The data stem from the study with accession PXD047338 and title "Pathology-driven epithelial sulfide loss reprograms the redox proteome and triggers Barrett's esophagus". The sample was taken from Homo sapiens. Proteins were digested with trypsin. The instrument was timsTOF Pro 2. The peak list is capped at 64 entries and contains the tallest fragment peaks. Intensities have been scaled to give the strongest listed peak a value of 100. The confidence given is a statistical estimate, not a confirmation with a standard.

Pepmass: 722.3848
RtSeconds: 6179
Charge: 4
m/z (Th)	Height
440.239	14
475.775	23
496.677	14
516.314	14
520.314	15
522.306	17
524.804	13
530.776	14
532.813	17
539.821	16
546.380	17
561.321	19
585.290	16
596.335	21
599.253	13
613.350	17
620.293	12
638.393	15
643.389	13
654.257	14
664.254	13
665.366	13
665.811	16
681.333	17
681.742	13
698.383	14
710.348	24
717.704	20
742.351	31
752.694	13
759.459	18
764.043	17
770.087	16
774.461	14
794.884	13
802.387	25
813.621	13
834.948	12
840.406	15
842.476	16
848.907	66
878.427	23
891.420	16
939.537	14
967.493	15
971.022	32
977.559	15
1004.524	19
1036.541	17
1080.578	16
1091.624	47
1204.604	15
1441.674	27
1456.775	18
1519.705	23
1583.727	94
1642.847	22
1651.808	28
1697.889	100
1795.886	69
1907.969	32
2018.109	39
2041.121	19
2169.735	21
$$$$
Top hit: GFFKKGDVVIVLTGWRPGSGFTNTM[+15.9949]R
Posterior probability: 60%
Other candidates: anything else, 40%
Fragment annotation:
y11^2	620.293
y14	1583.727
y15^2	848.907
y16	1795.886
y18^2	1004.524
b6	665.366
b8^2	440.239
b10	1091.624
y15-17^2	840.406
b12-18^2	643.389
b18-17^2	971.022